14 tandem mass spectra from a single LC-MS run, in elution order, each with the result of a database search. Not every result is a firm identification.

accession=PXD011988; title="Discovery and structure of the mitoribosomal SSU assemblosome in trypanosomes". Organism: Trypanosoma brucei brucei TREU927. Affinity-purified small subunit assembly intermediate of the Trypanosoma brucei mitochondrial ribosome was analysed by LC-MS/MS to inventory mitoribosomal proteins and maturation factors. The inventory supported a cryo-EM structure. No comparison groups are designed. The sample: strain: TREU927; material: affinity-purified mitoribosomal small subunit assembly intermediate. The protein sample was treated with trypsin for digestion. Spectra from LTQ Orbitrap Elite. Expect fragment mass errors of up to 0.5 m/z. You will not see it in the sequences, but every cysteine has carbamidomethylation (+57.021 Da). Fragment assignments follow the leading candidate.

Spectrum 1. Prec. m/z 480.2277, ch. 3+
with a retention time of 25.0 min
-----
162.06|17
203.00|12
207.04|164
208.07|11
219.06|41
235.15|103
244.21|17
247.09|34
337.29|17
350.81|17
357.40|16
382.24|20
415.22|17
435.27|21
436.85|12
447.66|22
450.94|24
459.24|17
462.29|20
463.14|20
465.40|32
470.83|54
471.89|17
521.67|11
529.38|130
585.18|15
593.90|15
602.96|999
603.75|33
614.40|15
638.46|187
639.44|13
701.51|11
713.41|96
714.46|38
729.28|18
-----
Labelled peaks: 529.38 (y9++), 602.96 (y10++ +F), 638.46 (y11++ +A), 235.15 (b2 +YA), 382.24 (b3 +F), 470.83 (y8-H2O++), 207.04 (a2)
Potential peptides:
1. YAFVEEEGVMHK | highly likely, 90%
Mods: none; Calculated mass: 1437.6599 Da; Precursor mass error: +1.0 ppm; Share of listed intensity explained: 72%; From protein: Ribosomal protein L22p/L17e (Tb07.13M20.680, Q57Y86); Species: Trypanosoma brucei

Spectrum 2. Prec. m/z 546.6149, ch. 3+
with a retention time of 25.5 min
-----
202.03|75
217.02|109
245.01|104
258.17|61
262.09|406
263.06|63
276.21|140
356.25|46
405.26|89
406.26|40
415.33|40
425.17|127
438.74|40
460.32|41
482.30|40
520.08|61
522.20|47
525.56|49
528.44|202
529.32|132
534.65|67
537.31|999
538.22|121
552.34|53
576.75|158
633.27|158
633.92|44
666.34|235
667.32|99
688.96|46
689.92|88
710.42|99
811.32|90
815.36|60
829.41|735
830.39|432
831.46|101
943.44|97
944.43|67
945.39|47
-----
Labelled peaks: 482.30 (y4), 710.42 (y6 +DI), 405.26 (y7++ +V), 520.08 (y9++ +ND), 576.75 (y10++ +N), 633.27 (y11++ +I), 689.92 (y12++ +I), 460.32 (y12+++), 829.41 (b7), 415.33 (b7++), 522.20 (b9++ +VD), 811.32 (b7-H2O), 688.96 (b12-H2O++), 830.39 (b7 isotope)
Potential peptides:
1. QMIINNDVDITHPK | almost certain, 99%
Mods: none; Calculated mass: 1636.8243 Da; Precursor mass error: -0.9 ppm; Share of listed intensity explained: 37%; From protein: Uncharacterized protein (Tb03.27C5.274, Q57ZM4); Species: Trypanosoma brucei

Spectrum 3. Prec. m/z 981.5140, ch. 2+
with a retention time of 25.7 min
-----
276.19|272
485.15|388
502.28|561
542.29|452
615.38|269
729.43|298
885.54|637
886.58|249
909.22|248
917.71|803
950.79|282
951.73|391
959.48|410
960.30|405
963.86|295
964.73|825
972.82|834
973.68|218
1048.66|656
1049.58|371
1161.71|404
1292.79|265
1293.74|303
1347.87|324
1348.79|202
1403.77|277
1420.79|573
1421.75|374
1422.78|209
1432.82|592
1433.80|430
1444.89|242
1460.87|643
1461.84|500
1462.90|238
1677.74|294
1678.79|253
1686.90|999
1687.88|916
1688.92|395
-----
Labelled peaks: 276.19 (y2 +TR), 502.28 (y4 +PE), 615.38 (y5 +I), 729.43 (y6 +N), 885.54 (y8 +GV), 1048.66 (y9 +Y), 1161.71 (y10 +L), 1292.79 (y11 +M), 1420.79 (y12 +Q), 1677.74 (y14 +QE), 917.71 (y15++ +R), 542.29 (b4), 1347.87 (b11), 1460.87 (b12 +I), 1686.90 (b14 +PE), 1403.77 (y12-NH3), 972.82 (precursor-H2O++), 1049.58 (y9 isotope), 1348.79 (b11 isotope), 1421.75 (y12 isotope), 1461.84 (b12 isotope), 1678.79 (y14 isotope), 1687.88 (b14 isotope)
Potential peptides:
1. KRQEQMLYGVNIPETR | almost certain, 99%
Mods: none; Calculated mass: 1961.0153 Da; Precursor mass error: -0.9 ppm; Share of listed intensity explained: 65%; From protein: Uncharacterized protein (TB927.1.1200, Q4GZ99); Species: Trypanosoma brucei

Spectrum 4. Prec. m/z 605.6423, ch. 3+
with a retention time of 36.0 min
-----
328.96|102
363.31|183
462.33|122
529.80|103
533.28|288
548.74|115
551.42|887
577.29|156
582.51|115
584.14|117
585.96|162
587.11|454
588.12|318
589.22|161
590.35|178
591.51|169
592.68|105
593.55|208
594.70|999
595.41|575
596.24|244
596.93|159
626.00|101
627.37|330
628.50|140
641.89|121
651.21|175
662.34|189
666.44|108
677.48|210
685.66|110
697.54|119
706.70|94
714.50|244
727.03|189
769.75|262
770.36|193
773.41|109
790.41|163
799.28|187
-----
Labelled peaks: 363.31 (y3 +SEK), 462.33 (y4 +V), 533.28 (y5 +A), 662.34 (y6 +E), 790.41 (y7 +Q), 551.42 (y10++ +PDV), 594.70 (y11++ +S), 627.37 (b6), 577.29 (b11++), 641.89 (b12++ +E), 677.48 (b13++ +A), 727.03 (b14++ +V), 770.36 (b15++ +S), 773.41 (y7-NH3), 628.50 (b6 isotope)
Potential peptides:
1. SLNAQLSPDVQEAVSEK | almost certain, 99%
Mods: none; Calculated mass: 1813.9058 Da; Precursor mass error: -0.4 ppm; Share of listed intensity explained: 48%; From protein: Mitochondrial RNA binding complex 1 subunit (Tb03.30P12.500, Q57ZC9); Species: Trypanosoma brucei

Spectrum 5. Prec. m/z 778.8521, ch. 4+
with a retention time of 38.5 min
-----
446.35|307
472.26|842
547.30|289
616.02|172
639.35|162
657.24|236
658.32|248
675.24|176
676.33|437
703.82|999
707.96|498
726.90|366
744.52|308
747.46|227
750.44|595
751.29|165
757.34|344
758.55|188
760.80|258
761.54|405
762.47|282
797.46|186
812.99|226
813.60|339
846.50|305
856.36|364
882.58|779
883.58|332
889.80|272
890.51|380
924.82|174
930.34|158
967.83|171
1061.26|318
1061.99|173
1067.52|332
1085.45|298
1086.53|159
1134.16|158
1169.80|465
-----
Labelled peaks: 446.35 (y4), 547.30 (y5 +T), 676.33 (y6 +E), 846.50 (y8 +AV), 760.80 (y16++), 797.46 (b15++), 890.51 (b17++ +GE), 1134.16 (b23++), 1169.80 (b24++ +A)
Potential peptides:
1. YCLAAMASGGCTHNVGESGNASAAVETGTLR | highly likely, 90%
Mods: only the fixed ones; Calculated mass: 3111.3808 Da; Precursor mass error: -0.5 ppm; Share of listed intensity explained: 21%; From protein: 3-hydroxyacyl-CoA dehydrogenase C-terminal domain-containing protein (Tb10.70.3190, Q38BJ2); Species: Trypanosoma brucei

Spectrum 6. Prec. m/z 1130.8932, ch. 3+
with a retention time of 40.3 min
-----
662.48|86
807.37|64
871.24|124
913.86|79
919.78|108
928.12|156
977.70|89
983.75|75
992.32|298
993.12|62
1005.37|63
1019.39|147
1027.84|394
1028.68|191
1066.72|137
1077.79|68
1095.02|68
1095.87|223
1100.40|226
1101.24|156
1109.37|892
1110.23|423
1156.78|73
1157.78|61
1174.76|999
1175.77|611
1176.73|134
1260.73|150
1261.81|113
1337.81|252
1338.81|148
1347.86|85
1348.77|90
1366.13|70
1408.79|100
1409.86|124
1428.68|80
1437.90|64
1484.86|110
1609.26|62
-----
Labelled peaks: 662.48 (y6), 1077.79 (y11), 1174.76 (y12 +P), 1337.81 (y13 +Y), 1408.79 (y14 +A), 1260.73 (b11), 1347.86 (b12 +S), 1484.86 (b13 +H), 871.24 (b15++ +QQ), 928.12 (b16++ +N), 992.32 (b17++ +Q), 1027.84 (b18++ +A), 1109.37 (b19++ +Y), 1156.78 (y12-H2O), 1100.40 (b19-H2O++), 1175.77 (y12 isotope), 1261.81 (b11 isotope), 1338.81 (y13 isotope)
Potential peptides:
1. LQMSRPTVFAESHQQNQAYPTGGTVGSPFVR | highly likely, 90%
Mods: none; Calculated mass: 3389.6575 Da; Precursor mass error: +0.1 ppm; Share of listed intensity explained: 66%; From protein: Uncharacterized protein (Tb05.1P6.850, Q57ZP1); Species: Trypanosoma brucei

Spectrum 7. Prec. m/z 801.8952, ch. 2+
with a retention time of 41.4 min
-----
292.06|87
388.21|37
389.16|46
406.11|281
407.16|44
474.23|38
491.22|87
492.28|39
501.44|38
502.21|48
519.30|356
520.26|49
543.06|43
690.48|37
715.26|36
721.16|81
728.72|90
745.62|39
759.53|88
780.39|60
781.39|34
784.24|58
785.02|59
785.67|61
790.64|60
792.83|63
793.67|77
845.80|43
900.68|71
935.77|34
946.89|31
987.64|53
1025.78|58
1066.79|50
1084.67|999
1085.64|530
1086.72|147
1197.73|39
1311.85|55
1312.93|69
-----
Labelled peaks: 690.48 (y6), 900.68 (y8 +PI), 987.64 (y9 +S), 1084.67 (y10 +P), 543.06 (y10++), 1197.73 (y11 +L), 1311.85 (y12 +N), 292.06 (b2 +CM), 406.11 (b3 +N), 519.30 (b4 +L), 785.67 (y7-H2O), 1066.79 (y10-H2O), 388.21 (b3-H2O), 389.16 (b3-NH3), 501.44 (b4-H2O), 502.21 (b4-NH3), 491.22 (a4), 407.16 (b3 isotope), 520.26 (b4 isotope), 1085.64 (y10 isotope)
Potential peptides:
1. CMNLPSPIVEESVK | highly likely, 90%
Mods: only the fixed ones; Calculated mass: 1601.7793 Da; Precursor mass error: -2.2 ppm; Share of listed intensity explained: 71%; From protein: Heat shock protein 20, putative (Tb03.3K10.400, Q57V53); Species: Trypanosoma brucei

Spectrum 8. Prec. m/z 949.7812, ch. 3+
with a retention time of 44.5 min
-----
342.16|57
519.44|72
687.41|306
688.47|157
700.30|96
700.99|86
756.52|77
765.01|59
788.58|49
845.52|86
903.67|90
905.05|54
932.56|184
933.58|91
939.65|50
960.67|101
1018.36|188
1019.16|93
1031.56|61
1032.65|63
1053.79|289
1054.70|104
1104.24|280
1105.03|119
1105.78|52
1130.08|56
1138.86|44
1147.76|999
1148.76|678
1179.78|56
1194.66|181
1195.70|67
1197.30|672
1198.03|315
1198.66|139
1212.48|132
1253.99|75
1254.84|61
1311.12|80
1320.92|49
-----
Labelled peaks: 700.30 (y5), 903.67 (y14++), 1018.36 (y16++ +ND), 1053.79 (y17++ +A), 1104.24 (y18++ +T), 1147.76 (y19++ +S), 1197.30 (y20++ +V), 1253.99 (y21++ +L), 342.16 (b3 +LNN)
Potential peptides:
1. LNNLVSTANDYDQPFCASHLHFQR | highly likely, 90%
Mods: only the fixed ones; Calculated mass: 2846.3195 Da; Precursor mass error: +0.8 ppm; Share of listed intensity explained: 42%; From protein: Large ribosomal subunit protein mL43 (Tb04.3I12.430, Q583E5); Species: Trypanosoma brucei

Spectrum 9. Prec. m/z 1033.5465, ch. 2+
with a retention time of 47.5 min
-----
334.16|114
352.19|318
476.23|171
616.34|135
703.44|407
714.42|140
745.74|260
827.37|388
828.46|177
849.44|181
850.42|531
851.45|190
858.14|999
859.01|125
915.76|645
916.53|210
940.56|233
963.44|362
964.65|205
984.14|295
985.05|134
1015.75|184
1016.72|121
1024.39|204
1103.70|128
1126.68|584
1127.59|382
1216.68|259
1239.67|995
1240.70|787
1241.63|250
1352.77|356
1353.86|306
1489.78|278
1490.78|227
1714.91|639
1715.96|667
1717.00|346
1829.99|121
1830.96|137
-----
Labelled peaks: 616.34 (y6), 703.44 (y7 +S), 850.42 (y8 +F), 963.44 (y9 +L), 1126.68 (y10 +Y), 1239.67 (y11 +L), 1352.77 (y12 +I), 1489.78 (y13 +H), 745.74 (y13++), 1714.91 (y15 +PQ), 858.14 (y15++), 1829.99 (y16 +D), 915.76 (y16++), 984.14 (y17++ +H), 352.19 (b3 +VHD), 714.42 (b6 +PQH), 827.37 (b7 +I), 940.56 (b8 +L), 1103.70 (b9 +Y), 1216.68 (b10 +L), 334.16 (b3-H2O), 1024.39 (precursor-H2O++), 828.46 (b7 isotope), 851.45 (y8 isotope), 1127.59 (y10 isotope), 1240.70 (y11 isotope), 1353.86 (y12 isotope), 1490.78 (y13 isotope), 1715.96 (y15 isotope), 1830.96 (y16 isotope)
Potential peptides:
1. VHDPQHILYLFSSASPVR | almost certain, 99%
Mods: none; Calculated mass: 2065.0745 Da; Precursor mass error: +1.9 ppm; Share of listed intensity explained: 85%; From protein: Uncharacterized protein (Tb04.3I12.420, Q583E6); Species: Trypanosoma brucei

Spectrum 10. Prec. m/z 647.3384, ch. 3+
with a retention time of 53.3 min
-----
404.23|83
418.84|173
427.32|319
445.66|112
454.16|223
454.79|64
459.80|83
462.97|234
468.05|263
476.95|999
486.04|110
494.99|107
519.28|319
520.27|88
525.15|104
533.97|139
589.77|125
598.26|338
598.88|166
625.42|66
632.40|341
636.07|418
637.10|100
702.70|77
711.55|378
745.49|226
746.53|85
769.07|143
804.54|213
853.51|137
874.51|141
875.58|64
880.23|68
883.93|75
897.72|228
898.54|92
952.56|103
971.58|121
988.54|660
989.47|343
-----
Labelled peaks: 404.23 (y3 +AWK), 519.28 (y4 +D), 632.40 (y5 +I), 745.49 (y6 +L), 874.51 (y7 +E), 988.54 (y8 +N), 494.99 (y8++), 625.42 (b7), 853.51 (b9 +NN), 427.32 (b9++), 952.56 (b10 +V), 476.95 (b10++), 533.97 (b11++ +N), 598.26 (b12++ +E), 711.55 (b14++ +LI), 769.07 (b15++ +D), 804.54 (b16++ +A), 897.72 (b17++ +W), 971.58 (y8-NH3), 520.27 (y4 isotope), 746.53 (y6 isotope), 875.58 (y7 isotope), 989.47 (y8 isotope)
Potential peptides:
1. RGPSGLGNNVNELIDAWK | almost certain, 99%
Mods: none; Calculated mass: 1938.9912 Da; Precursor mass error: +1.1 ppm; Share of listed intensity explained: 69%; From protein: Uncharacterized protein (Tb11.01.1930, Q383R2); Species: Trypanosoma brucei

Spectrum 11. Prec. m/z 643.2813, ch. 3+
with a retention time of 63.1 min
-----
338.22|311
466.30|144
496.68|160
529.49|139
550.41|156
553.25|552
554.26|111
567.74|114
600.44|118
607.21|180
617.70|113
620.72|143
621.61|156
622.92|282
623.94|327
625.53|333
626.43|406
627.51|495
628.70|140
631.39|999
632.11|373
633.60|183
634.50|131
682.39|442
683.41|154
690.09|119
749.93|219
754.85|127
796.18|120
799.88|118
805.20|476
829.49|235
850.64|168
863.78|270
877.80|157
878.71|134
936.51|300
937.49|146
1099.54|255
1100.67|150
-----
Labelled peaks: 338.22 (y2 +YR), 466.30 (y3 +Q), 553.25 (y4 +S), 682.39 (y5 +E), 829.49 (y6 +F), 690.09 (y11++), 805.20 (y13++ +TE), 607.21 (b6), 936.51 (b9 +SLE), 1099.54 (b10 +Y), 623.94 (b11++ +F), 550.41 (b10++ or b5), 796.18 (b14++ or y13-H2O++), 554.26 (y4 isotope), 683.41 (y5 isotope), 937.49 (b9 isotope), 1100.67 (b10 isotope)
Potential peptides:
1. DGFTEGSLEYFESQYR | almost certain, 99%
Mods: none; Calculated mass: 1926.8272 Da; Precursor mass error: -2.7 ppm; Share of listed intensity explained: 43%; From protein: Enoyl-CoA hydratase/isomerase domain-containing protein (Tb11.01.1910, Q383R4); Species: Trypanosoma brucei

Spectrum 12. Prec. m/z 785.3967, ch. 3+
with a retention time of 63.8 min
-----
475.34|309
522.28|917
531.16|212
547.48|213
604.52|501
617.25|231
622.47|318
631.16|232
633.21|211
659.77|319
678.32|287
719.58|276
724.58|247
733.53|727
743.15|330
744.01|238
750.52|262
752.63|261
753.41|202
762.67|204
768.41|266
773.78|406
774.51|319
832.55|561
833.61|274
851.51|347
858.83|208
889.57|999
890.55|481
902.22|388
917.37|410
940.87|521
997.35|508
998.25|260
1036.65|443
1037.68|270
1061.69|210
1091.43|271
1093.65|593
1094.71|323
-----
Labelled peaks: 832.55 (y8), 889.57 (y9 +G), 1036.65 (y10 +F), 773.78 (y15++), 659.77 (b11++), 733.53 (b12++ +F), 724.58 (b12-H2O++), 547.48 (y11++ or b8++), 1093.65 (y11 or b8), 833.61 (y8 isotope), 890.55 (y9 isotope), 1037.68 (y10 isotope)
Potential peptides:
1. EARCYKERPAGFGTTEIVGGR | highly likely, 90%
Mods: only the fixed ones; Calculated mass: 2353.1597 Da; Precursor mass error: +3.6 ppm; Share of listed intensity explained: 38%; From protein: Uncharacterized protein (Tb11.01.0310, Q384J5); Species: Trypanosoma brucei

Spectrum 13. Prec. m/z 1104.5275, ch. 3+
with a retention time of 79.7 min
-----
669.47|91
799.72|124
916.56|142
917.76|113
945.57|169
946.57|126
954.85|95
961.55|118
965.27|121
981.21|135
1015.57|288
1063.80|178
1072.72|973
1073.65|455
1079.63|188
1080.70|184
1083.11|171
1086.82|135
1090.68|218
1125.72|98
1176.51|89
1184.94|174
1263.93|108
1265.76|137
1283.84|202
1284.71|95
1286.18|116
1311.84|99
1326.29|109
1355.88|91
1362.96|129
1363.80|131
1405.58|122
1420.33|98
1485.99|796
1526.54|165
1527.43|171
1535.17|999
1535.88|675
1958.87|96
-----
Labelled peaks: 916.56 (y9), 1079.63 (y10 +Y), 1283.84 (y12 +GF), 1176.51 (y22++), 961.55 (b8), 1362.96 (b25++), 1535.17 (b28++ +NMV), 1265.76 (y12-H2O), 669.47 (b6-NH3), 1284.71 (y12 isotope)
Potential peptides:
1. WNQASVM[+15.9949]QPETLLDLSQAGFYEGAANMVPK | about even, 60%

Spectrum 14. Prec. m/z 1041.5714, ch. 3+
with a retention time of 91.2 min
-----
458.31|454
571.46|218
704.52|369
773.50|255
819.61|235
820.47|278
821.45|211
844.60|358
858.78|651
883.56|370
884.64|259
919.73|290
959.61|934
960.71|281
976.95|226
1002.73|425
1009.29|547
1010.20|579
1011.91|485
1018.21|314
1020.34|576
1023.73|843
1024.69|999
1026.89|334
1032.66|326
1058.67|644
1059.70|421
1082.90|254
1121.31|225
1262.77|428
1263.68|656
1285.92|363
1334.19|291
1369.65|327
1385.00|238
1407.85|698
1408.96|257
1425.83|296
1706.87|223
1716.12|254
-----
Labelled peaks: 571.46 (y5), 773.50 (y7 +TT), 844.60 (y8 +A), 959.61 (y9 +D), 1058.67 (y10 +V), 1285.92 (y12 +NL), 1385.00 (y13 +V), 1716.12 (y16 +PAY), 858.78 (y16++), 883.56 (b7), 1407.85 (b12), 704.52 (b12++), 919.73 (b16++), 976.95 (b17++ +N), 1082.90 (b19++ +LV), 458.31 (b4 or y4), 884.64 (b7 isotope), 960.71 (y9 isotope), 1059.70 (y10 isotope), 1408.96 (b12 isotope)
Potential peptides:
1. FGRPYYVPNSLLPAYVNLVDATTIALVR | highly likely, 90%
Mods: none; Calculated mass: 3121.6964 Da; Precursor mass error: -1.3 ppm; Share of listed intensity explained: 48%; From protein: Uncharacterized protein (Tb11.55.0016, Q386Z1); Species: Trypanosoma brucei